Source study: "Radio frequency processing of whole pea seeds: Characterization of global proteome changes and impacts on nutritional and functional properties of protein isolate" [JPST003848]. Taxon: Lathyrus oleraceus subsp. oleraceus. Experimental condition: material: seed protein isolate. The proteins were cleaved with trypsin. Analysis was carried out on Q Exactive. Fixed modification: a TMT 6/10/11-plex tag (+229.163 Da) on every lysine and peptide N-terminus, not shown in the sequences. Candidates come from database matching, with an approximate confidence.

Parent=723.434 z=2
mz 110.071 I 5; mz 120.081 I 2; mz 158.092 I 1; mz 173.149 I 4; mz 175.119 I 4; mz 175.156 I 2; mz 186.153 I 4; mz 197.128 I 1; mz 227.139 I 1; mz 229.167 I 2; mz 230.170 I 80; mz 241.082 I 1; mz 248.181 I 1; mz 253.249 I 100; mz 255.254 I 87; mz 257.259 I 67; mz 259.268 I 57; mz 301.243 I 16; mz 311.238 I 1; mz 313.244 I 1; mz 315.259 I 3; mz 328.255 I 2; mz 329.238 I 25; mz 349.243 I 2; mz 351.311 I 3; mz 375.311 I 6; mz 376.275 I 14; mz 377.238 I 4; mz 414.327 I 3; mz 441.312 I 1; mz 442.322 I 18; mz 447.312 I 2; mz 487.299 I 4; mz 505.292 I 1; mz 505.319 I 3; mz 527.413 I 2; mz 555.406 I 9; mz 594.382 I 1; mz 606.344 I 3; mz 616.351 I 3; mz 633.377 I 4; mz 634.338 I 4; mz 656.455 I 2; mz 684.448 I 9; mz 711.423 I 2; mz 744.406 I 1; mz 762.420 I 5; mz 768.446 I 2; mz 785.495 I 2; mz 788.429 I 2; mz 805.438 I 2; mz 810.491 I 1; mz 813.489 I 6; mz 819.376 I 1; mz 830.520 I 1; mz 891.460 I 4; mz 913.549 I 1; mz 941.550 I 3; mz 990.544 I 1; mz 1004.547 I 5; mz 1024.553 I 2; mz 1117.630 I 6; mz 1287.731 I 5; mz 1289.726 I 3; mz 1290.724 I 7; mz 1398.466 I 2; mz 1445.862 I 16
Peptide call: VLLEEQEK (99%)
Modified residues: only the fixed ones; Elemental formula: C59[13C]8H114N12[15N]2O20; Calculated mass: 1444.8543 Da; Explained intensity: 37%; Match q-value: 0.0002
Assignments: 230.170 [tag ion], 329.238 [b_1], 442.322 [b_2], 301.243 [a_1], 1445.862 [p], 376.275 [y_1], 684.448 [b_4], 555.406 [b_3], 1117.630 [y_7], 813.489 [b_5], 762.420 [y_4], 1004.547 [y_6], 891.460 [y_5], 633.377 [y_3], 414.327 [a_2], 505.319 [y_2], 616.351 [y_3-NH3], 941.550 [b_6], 656.455 [a_4], 527.413 [a_3], 785.495 [a_5], 744.406 [y_4-H2O], 913.549 [a_6]